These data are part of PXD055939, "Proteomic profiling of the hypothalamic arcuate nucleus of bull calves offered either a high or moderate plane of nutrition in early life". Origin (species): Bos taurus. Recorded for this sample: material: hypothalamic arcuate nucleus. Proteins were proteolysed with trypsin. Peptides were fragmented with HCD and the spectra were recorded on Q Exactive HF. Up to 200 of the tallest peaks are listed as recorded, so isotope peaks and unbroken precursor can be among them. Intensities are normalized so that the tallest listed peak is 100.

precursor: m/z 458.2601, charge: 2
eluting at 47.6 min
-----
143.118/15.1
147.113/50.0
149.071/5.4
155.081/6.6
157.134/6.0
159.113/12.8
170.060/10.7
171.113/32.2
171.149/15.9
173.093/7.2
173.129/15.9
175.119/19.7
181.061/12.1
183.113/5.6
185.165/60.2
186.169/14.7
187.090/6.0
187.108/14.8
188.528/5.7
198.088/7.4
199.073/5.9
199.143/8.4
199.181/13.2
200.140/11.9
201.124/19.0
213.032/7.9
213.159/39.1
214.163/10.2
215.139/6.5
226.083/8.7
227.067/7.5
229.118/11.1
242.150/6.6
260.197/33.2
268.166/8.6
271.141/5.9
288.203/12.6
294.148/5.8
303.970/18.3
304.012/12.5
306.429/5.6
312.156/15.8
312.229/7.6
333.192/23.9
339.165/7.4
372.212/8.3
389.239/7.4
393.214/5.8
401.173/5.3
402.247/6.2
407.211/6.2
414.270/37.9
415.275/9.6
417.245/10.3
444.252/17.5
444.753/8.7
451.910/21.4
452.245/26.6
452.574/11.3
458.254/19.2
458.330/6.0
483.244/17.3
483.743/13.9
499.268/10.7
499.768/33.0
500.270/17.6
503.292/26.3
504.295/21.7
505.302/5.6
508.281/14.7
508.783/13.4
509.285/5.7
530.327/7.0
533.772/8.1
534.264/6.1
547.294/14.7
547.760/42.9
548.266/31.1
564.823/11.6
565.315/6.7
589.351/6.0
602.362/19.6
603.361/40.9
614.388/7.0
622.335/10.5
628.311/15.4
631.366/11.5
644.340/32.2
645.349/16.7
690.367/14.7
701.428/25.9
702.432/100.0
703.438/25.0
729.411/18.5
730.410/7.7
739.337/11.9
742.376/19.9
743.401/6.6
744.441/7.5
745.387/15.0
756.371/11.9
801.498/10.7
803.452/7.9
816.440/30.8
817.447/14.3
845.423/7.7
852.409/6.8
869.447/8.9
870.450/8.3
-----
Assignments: {"147.113": "y1", "159.113": "a2", "187.108": "b2", "260.197": "y2", "414.270": "y4", "415.275": "y4 M+1", "614.388": "y6", "729.411": "y7", "730.410": "y7 M+1", "816.440": "y8", "817.447": "y8 M+1"}
Leading candidate: VSDSIPGLK (0.90)
Modified residues: none
Elemental formula: C40H70N10O14
Monoisotopic mass: 914.5073 Da
Bonds covered: 6 of 8
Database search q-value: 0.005
Residues whose order the peaks leave open: S4-I5, P6-G7